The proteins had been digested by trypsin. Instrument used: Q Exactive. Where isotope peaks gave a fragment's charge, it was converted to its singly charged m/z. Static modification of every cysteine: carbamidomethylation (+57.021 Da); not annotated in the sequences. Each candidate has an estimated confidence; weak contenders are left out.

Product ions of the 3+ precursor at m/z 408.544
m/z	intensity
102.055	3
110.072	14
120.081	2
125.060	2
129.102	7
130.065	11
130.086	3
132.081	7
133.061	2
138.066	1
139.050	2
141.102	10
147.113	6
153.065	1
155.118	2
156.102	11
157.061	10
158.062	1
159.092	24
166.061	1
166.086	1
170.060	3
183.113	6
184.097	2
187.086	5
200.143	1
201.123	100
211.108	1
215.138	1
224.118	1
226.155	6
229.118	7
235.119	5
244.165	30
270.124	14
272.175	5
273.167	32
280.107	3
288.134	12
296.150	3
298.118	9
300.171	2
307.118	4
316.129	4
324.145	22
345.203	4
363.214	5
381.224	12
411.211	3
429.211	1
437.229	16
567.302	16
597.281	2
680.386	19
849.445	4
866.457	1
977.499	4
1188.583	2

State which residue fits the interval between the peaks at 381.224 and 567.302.
The separation is 186.078, consistent with tryptophan (W) at residue mass 186.079.

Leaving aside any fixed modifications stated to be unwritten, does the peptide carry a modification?
No, nothing to report.

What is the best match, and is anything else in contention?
{"DIEWLWHPK": "99%"}

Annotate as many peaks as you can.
{"201.123": "a2", "244.165": "y2", "159.092": "W immonium", "324.145": "internal WH", "680.386": "y5", "567.302": "y4", "437.229": "internal LWH", "110.072": "H immonium", "381.224": "y3", "288.134": "internal EW-28", "298.118": "internal EW-18", "229.118": "b2", "129.102": "y1-18", "147.113": "y1", "226.155": "y2-18", "363.214": "y3-18", "235.119": "internal HP", "272.175": "internal WL-28", "849.445": "y6-17", "316.129": "internal EW", "977.499": "y7-18", "296.150": "internal WH-28", "130.086": "y1-17", "102.055": "E immonium", "300.171": "internal WL", "866.457": "y6", "211.108": "b2-18", "429.211": "internal IEW"}